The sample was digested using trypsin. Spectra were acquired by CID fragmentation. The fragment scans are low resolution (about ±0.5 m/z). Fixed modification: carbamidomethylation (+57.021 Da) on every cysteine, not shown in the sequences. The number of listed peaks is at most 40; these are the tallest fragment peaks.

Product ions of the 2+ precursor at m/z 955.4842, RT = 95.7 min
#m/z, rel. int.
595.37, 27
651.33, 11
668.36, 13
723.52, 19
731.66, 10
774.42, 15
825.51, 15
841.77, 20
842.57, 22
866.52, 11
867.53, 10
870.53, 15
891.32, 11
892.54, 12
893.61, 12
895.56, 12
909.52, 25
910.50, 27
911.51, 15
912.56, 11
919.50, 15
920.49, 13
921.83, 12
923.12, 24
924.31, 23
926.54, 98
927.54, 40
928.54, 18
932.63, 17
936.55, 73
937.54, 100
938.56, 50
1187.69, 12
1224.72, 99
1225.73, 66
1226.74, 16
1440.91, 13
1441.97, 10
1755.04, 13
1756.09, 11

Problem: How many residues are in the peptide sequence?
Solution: Residue count: 17.

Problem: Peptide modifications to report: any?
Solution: None to report.

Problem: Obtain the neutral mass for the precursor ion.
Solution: From (m/z − 1.00728) × 2 we get 1908.954 Da.

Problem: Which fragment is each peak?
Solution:
  595.37 y(6)
  723.52 y(7)
  870.53 y(8)
  1224.72 y(11)
  1440.91 y(13)
  1187.69 b(10)
  1755.04 b(16)
  668.36 b(6)-H2O
  1225.73 y(11) isotope
  1441.97 y(13) isotope
  1756.09 b(16) isotope

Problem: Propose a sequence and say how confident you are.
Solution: INLESEPQEFKPIGTAH (99%)

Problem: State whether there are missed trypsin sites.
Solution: None.